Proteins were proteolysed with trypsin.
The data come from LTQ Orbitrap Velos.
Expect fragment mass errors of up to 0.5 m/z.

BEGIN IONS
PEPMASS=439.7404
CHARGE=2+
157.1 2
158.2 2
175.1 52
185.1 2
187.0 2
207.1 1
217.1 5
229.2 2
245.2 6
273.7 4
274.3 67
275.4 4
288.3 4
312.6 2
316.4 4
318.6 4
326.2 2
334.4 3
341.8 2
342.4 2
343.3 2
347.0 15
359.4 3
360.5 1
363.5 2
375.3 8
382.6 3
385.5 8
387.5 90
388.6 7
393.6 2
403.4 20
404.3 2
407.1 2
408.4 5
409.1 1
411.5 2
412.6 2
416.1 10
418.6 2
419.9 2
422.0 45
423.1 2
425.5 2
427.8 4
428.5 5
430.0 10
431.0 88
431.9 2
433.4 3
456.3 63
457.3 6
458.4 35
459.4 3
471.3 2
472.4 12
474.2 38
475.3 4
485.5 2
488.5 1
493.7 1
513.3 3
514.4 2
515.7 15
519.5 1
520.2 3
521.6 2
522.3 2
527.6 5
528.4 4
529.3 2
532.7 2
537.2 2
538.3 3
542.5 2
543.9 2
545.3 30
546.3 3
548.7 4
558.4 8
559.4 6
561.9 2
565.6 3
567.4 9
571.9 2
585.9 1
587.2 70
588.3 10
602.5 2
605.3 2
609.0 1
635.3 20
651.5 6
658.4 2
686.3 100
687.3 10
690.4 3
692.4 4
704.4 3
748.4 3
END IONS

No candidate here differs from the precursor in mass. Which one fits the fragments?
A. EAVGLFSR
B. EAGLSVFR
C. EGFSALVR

Select C (EGFSALVR). The matched b and y ions number 5 for A, 4 for B and 13 for C.

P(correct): 99%
Fragment ions:
- 175.1: y1
- 274.3: y2
- 387.5: y3
- 458.4: y4
- 545.3: y5
- 347.0: y6^2
- 375.3: y7^2
- 605.3: b6
- 704.4: b7
- 403.4: b4-18
- 474.2: b5-18
- 431.0: parent-18^2
- 388.6: y3 iso1
- 404.3: b4-18 iso1
- 459.4: y4 iso1
- 475.3: b5-18 iso1
- 546.3: y5 iso1